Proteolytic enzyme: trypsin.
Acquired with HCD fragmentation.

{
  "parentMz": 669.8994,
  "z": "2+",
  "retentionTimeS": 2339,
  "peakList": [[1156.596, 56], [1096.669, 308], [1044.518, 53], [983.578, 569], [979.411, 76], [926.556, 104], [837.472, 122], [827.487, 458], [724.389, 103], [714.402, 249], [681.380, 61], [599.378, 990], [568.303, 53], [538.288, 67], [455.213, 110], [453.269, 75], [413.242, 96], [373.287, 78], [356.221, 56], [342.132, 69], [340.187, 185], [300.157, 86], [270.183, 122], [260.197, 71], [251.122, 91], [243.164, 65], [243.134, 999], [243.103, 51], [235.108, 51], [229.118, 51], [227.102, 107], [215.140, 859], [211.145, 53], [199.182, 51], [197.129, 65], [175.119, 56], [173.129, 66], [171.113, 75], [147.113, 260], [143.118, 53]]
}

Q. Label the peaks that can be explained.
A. 147.113 [y1+ +K], 260.197 [y2+ +I], 373.287 [y3+ +I], 599.378 [y5+ +PE], 714.402 [y6+ +D], 827.487 [y7+ +L], 926.556 [y8+ +V], 983.578 [y9+ +G], 1096.669 [y10+ +L], 243.134 [b2+ +LE], 356.221 [b3+ +L], 413.242 [b4+ +G], 837.472 [b8+], 215.140 [a2+], 143.118 [int(LG-CO)], 171.113 [int(LG)], 227.102 [int(PE)], 229.118 [int(LD)], 270.183 [int(LGV)], 300.157 [int(ELG)], 340.187 [int(PEI)], 342.132 [int(DPE)], 453.269 [int(PEII)], 455.213 [int(LDPE)]

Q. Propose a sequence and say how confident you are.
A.
#1 LELGVLDPEIIK: 99%